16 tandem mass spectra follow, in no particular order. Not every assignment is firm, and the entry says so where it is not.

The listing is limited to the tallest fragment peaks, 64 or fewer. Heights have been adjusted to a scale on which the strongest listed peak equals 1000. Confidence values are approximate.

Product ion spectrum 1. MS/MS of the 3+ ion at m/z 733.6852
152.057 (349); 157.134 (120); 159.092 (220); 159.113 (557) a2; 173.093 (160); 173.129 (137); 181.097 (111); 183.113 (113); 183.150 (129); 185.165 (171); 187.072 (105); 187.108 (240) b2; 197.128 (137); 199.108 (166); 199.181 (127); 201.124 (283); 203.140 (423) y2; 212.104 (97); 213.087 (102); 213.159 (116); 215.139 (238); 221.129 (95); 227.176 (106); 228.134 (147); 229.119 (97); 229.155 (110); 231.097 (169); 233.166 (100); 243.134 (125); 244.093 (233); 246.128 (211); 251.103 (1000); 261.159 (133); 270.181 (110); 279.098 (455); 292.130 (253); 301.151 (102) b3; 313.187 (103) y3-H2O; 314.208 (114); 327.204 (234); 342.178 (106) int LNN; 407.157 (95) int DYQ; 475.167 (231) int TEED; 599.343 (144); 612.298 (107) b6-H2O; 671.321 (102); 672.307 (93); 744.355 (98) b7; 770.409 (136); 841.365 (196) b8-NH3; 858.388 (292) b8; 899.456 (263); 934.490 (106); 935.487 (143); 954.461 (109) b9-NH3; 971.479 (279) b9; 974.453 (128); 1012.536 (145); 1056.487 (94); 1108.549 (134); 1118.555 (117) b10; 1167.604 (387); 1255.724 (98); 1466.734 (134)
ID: SVNESLNNLFITEEDYQAL
Probability: 90%

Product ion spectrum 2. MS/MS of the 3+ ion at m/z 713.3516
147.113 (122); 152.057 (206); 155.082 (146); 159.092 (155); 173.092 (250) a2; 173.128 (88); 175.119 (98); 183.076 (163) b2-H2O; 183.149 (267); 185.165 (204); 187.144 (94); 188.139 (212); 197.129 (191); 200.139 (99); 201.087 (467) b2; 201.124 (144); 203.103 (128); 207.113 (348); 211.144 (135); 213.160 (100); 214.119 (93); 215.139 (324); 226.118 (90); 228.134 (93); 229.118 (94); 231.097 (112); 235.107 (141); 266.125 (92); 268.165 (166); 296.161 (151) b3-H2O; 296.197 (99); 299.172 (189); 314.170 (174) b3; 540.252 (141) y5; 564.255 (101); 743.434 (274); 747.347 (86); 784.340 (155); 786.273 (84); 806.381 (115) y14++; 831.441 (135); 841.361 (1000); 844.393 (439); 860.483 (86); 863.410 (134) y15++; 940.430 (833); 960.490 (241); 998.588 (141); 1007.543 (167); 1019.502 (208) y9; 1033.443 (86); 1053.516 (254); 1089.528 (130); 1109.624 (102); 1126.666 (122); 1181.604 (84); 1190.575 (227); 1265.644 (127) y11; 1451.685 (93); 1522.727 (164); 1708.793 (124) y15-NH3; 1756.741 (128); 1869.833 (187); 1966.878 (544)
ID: EAIVNSC(+57.02)VFVHQTLHQANA
Probability: 90%

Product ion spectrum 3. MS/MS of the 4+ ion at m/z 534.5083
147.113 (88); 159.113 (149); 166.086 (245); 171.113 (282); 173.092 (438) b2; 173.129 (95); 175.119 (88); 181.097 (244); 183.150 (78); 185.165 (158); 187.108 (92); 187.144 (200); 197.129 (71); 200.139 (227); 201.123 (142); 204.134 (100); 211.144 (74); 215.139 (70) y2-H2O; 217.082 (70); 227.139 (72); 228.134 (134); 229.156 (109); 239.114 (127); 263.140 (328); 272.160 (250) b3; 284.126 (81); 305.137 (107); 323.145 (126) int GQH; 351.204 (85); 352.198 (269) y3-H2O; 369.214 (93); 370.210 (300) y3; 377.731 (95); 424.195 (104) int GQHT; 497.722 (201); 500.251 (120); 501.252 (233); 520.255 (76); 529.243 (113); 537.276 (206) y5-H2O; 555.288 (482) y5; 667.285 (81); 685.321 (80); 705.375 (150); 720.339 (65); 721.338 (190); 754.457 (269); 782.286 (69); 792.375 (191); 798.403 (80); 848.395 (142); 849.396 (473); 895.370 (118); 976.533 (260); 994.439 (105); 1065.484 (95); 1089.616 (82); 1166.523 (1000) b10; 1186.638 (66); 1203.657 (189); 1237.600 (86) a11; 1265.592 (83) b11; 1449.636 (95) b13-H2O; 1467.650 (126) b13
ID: TAVIDHHNYDVSDLGQHTL
Probability: 90%

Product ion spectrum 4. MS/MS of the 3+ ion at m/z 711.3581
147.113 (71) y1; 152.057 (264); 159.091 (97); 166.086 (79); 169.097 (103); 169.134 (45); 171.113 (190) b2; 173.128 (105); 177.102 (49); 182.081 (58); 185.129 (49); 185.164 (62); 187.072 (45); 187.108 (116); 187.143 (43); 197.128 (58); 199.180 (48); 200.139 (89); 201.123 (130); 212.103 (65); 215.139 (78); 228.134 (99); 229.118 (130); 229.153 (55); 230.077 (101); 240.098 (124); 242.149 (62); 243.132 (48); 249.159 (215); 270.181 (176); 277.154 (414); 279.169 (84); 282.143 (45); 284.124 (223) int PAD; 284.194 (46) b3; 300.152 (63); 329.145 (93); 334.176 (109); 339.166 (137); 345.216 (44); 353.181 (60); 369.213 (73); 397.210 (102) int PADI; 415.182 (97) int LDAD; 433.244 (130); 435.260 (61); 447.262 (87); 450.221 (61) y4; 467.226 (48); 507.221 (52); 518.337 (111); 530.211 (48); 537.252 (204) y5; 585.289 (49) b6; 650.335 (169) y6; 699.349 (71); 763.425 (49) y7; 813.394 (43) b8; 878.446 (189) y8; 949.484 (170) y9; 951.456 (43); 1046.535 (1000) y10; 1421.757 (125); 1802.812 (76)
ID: GILDADLDSSVPADIISSTDK
Probability: 99%

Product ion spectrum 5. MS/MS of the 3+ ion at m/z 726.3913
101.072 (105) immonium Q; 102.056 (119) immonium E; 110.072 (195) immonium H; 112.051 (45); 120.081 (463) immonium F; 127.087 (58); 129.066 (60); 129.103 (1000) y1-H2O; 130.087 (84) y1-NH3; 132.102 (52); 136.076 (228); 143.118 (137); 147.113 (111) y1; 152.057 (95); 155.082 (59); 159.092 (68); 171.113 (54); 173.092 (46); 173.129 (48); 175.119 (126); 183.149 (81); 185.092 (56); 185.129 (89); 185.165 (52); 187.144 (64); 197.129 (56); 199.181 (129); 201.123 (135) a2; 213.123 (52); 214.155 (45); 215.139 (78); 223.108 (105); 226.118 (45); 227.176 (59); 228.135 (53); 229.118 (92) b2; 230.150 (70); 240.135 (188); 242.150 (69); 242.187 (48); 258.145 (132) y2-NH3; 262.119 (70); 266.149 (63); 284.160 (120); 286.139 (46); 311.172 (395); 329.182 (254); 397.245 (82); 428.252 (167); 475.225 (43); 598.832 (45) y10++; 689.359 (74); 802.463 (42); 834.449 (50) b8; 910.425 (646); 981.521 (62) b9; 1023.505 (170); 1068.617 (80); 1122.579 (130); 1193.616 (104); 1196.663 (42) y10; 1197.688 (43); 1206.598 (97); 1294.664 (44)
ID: DLALNHVAFPPLEDKLEQK
Probability: 60%
Not ruled out: something else [40%]

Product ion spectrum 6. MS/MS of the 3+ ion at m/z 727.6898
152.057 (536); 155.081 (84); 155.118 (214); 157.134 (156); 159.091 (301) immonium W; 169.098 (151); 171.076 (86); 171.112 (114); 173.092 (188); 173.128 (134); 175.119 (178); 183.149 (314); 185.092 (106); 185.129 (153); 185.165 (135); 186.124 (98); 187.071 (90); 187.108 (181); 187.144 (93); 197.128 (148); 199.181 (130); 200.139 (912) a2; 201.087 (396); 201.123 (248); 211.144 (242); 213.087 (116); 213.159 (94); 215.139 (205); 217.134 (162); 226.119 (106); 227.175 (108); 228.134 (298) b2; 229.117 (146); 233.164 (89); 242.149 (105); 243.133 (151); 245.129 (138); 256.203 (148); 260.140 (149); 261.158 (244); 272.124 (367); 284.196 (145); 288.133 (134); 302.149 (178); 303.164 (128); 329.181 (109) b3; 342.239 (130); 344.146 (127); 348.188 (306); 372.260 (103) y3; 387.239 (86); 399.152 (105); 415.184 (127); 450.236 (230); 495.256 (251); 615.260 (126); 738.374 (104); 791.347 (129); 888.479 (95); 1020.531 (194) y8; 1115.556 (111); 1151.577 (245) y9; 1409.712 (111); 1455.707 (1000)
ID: (+57.02)-GITWGEDTLMEYLENPKK
Probability: 40%
Not ruled out: something else [60%]

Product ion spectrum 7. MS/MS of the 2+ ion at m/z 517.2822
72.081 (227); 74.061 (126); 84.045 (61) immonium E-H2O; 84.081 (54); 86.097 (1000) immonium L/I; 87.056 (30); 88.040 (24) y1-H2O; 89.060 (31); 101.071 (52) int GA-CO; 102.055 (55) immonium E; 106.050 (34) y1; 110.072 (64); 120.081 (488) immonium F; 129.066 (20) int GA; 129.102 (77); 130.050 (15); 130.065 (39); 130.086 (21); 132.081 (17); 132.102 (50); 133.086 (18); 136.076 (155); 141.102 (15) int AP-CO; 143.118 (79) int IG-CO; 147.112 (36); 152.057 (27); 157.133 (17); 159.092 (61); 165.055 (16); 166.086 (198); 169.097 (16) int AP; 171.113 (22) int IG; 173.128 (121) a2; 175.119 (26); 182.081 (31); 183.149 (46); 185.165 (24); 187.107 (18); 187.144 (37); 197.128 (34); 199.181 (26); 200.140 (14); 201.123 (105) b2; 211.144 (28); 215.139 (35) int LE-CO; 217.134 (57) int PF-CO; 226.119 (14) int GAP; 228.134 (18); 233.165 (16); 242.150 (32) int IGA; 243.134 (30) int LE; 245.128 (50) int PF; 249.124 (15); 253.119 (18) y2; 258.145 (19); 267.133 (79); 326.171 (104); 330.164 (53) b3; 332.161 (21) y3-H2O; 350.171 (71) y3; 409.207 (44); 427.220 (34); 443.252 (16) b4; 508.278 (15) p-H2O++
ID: SLEIIGAPFS
Probability: 55%
Not ruled out: something else [45%]

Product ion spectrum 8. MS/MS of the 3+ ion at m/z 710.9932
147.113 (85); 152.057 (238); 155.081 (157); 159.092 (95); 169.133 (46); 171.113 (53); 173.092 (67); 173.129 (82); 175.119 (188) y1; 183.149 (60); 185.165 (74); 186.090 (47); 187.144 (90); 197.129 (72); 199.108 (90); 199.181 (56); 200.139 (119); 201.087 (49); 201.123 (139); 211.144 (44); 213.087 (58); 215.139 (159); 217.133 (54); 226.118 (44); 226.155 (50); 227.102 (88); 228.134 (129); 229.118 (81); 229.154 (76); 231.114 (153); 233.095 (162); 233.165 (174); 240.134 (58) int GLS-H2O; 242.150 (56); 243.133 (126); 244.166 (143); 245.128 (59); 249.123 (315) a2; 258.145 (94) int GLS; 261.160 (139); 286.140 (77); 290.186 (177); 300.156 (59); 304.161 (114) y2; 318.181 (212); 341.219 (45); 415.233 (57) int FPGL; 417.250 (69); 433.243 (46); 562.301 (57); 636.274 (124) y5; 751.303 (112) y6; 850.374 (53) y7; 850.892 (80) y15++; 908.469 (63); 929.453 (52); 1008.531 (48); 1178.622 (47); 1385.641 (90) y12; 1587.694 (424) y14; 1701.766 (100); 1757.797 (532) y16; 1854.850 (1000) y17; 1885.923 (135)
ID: EFPGLSDVTIAEVDC(+57.02)TAER with a sodium ion in place of a proton (+21.982 Da); the site is not settled
Probability: 90%

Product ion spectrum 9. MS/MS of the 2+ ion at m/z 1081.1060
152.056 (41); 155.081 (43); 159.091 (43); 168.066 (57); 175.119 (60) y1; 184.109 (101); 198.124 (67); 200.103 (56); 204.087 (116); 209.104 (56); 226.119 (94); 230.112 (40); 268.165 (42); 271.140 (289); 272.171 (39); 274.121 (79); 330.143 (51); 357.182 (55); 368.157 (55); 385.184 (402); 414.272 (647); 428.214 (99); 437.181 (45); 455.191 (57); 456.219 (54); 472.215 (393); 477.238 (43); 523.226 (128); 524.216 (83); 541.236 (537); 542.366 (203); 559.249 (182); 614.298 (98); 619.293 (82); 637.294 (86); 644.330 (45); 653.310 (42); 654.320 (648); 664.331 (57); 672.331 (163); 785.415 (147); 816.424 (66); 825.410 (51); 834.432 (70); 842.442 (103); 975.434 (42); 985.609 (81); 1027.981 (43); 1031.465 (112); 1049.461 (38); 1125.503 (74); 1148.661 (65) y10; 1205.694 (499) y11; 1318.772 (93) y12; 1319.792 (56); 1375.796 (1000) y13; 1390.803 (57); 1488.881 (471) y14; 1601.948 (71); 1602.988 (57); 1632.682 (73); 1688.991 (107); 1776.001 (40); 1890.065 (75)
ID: FLQPWLGLGLLTSTGSKWR at M+1
Probability: 65%
Not ruled out: something else [35%]

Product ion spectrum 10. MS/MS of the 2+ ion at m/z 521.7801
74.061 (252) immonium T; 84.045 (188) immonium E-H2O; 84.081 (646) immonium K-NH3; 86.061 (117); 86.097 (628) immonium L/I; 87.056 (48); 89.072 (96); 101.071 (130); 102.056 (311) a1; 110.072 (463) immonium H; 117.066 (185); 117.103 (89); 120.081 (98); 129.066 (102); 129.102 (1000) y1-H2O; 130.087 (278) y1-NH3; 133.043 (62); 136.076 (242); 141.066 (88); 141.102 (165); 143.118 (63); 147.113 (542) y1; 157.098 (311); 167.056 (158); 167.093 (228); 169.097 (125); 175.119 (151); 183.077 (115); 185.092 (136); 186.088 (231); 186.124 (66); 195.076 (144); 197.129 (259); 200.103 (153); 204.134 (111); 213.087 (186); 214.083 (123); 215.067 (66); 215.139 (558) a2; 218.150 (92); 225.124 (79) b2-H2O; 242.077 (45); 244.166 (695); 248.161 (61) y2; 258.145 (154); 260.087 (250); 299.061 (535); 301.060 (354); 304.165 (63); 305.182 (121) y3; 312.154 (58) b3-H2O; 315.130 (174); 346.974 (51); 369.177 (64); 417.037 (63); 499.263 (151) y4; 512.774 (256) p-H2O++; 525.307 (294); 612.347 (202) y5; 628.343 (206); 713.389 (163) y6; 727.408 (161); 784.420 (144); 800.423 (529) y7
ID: ELSTLH(+57.02)GTK
Probability: 90%

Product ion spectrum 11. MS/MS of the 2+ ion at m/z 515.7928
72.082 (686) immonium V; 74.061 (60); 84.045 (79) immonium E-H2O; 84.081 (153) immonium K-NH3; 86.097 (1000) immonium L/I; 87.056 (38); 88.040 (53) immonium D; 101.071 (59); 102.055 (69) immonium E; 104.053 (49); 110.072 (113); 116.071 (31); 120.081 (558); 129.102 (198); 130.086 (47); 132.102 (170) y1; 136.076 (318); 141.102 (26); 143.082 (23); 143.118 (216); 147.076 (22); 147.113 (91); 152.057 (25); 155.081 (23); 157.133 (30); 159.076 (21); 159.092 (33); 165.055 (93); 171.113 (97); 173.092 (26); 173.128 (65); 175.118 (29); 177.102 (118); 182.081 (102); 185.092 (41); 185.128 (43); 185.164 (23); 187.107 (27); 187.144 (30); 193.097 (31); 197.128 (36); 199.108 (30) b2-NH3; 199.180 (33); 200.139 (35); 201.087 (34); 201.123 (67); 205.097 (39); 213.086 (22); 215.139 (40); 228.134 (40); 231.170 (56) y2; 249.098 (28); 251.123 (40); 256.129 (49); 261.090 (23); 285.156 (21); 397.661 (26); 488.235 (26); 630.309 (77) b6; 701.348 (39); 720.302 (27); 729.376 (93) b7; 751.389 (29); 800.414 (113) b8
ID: SKVDEAVAVL
Probability: 45%
Not ruled out: something else [55%]

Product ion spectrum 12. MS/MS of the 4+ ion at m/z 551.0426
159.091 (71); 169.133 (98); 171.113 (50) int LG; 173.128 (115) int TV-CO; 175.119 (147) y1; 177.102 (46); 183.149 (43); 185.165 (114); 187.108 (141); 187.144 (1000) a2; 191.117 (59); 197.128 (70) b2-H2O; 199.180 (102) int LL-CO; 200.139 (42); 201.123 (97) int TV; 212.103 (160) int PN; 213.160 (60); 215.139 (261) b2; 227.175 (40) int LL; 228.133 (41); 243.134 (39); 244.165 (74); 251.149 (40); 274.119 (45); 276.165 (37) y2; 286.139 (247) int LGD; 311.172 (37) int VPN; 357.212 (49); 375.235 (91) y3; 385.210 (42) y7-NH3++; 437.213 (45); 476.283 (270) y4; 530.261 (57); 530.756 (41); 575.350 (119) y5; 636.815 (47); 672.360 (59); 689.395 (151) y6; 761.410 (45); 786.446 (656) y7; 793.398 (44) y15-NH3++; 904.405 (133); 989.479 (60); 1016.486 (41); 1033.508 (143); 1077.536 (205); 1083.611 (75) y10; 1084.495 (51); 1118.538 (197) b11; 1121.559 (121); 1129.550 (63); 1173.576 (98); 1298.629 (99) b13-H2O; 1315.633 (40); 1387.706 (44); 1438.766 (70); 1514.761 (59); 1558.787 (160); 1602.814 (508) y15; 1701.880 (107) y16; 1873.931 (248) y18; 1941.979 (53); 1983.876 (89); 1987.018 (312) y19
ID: TLLGDVPVVADPTVPNVTVTR plus a calcium ion in place of two protons (+37.947 Da), site not determined
Probability: 90%

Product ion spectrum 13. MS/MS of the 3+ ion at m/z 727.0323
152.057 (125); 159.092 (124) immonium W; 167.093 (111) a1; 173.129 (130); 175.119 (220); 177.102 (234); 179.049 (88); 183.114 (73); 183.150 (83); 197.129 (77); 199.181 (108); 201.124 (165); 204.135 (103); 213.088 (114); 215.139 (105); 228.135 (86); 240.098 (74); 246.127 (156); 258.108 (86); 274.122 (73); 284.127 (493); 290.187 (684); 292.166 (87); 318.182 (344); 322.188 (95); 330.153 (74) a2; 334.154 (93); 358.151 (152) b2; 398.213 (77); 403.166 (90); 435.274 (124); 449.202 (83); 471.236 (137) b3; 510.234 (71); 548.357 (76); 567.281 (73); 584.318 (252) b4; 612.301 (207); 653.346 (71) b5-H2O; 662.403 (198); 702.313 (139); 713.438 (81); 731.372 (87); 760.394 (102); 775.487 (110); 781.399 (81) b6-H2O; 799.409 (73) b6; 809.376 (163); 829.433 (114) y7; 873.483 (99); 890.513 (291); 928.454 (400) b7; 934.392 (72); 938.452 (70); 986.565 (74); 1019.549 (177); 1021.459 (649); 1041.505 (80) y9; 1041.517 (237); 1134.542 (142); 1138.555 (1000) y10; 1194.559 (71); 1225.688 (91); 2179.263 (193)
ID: (+57.02)-HYLLSQEIPPDWDQGPVK
Probability: 30%
Not ruled out: H(+57.02)YLLSQEIPPDWDQGPVK [10%]; something else [60%]

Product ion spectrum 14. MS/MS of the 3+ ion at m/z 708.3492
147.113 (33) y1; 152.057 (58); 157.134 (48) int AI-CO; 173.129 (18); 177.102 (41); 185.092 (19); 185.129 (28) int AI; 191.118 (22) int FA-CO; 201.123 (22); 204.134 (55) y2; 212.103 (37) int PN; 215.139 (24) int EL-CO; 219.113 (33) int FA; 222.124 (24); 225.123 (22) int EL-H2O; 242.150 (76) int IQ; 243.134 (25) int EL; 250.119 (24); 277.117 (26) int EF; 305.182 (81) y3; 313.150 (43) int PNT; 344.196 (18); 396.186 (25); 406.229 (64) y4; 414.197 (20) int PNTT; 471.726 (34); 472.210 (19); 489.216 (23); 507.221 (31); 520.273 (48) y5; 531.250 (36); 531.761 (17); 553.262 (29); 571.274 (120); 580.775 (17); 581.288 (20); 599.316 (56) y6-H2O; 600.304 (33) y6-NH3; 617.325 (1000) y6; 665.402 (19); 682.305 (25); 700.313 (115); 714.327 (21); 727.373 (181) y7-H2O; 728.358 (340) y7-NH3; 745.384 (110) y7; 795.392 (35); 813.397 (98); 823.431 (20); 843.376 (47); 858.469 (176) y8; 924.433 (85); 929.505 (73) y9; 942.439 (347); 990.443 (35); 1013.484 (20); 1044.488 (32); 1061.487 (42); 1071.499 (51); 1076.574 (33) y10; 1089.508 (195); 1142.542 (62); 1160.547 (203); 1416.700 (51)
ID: (+57.02)-VTTMDAELEFAIQPNTTGK
Probability: 25%
Not ruled out: VTTM(+57.02)DAELEFAIQPNTTGK [25%]; VTTMDAELE(+57.02)FAIQPNTTGK [10%]; VTTMDAE(+57.02)LEFAIQPNTTGK [5%]; something else [35%]

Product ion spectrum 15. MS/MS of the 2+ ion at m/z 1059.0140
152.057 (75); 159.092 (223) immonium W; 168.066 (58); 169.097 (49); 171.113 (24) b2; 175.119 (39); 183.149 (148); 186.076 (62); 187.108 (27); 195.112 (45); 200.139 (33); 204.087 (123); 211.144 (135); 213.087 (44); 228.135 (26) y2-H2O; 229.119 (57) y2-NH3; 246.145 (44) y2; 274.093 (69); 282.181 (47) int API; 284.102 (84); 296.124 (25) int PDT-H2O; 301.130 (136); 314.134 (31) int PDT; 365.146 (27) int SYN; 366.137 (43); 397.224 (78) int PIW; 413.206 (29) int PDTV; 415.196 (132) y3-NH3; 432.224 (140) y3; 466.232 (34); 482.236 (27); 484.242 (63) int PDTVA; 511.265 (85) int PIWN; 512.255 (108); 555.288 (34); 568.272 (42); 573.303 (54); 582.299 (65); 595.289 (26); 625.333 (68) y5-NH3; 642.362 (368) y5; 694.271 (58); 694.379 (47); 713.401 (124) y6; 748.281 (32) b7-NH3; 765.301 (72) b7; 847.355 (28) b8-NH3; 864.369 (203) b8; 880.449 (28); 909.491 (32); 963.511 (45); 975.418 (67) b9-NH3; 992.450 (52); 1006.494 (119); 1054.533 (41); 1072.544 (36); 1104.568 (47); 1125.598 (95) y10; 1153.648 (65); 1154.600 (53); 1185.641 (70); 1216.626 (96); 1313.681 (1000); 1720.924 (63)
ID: AVDDSYNVQPDTVAPIWNL
Probability: 90%

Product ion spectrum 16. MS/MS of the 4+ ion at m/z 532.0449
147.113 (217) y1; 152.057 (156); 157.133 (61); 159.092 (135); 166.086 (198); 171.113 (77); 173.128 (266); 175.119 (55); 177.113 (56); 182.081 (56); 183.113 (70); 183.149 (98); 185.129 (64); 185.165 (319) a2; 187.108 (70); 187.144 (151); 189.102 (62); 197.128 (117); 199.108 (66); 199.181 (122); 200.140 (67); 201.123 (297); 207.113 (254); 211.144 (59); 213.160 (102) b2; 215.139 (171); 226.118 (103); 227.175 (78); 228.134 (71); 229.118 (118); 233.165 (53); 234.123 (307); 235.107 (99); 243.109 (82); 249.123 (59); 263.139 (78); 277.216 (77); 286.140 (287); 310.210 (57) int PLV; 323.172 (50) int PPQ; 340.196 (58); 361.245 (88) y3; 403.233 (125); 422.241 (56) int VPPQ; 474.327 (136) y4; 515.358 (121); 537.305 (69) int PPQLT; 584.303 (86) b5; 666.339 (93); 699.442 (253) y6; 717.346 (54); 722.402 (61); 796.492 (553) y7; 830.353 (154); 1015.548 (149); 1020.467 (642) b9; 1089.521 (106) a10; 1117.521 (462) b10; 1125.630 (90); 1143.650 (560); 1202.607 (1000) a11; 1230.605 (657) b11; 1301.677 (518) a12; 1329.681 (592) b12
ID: LVNQEVLADPLVPPQLTIK + a calcium ion in place of two protons (+37.947 Da) (site open)
Probability: 90%

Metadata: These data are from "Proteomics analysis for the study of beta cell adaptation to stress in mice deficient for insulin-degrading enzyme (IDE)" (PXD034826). The sample under study is from Mus musculus. The study asks how deficiency of insulin-degrading enzyme (IDE) affects protein homeostasis and the unfolded protein response in pancreatic beta cells. Islets from three IDE knockout and three wild-type non-obese diabetic (NOD) mice were compared by label-free proteomics, each sample injected three times. The protease here was trypsin. Run on timsTOF. Fragments with a clear isotope pattern were recalculated as singly charged ions.